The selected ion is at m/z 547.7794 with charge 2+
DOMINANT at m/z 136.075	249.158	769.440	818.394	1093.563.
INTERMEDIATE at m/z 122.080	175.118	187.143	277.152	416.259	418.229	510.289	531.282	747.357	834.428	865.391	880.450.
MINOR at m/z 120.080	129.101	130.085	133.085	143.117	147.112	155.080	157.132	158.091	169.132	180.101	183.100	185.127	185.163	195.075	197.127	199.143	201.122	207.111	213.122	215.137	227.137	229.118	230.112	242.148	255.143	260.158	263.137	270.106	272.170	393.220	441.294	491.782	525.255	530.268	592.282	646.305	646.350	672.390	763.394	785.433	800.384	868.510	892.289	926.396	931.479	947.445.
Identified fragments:
175.118  y1 +R
416.259  y3 +QI
531.282  y4 +D
646.305  y5 +D
747.357  y6 +T
818.394  y7 +A
931.479  y8 +L
277.152  b2 +YL
158.091  y1-NH3
800.384  y7-H2O
249.158  a2
157.132  internal LA-CO
185.127  internal LA
242.148  internal QI
136.075  imm(Y)
Shortlist:
  YLATDDQIR [confident]
Elemental formula: C47H75N13O17
Calculated monoisotopic mass: 1093.5404 Da
Measured neutral mass: 1093.544 Da

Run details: Sampled organism(s): Arabidopsis thaliana. Conditions of this sample: strain: Col-0; extract: anti-YFP co-immunoprecipitate. The protease used was trypsin. The data come from Q Exactive. Fragment peaks have been charge-reduced to 1+ wherever their charge could be determined.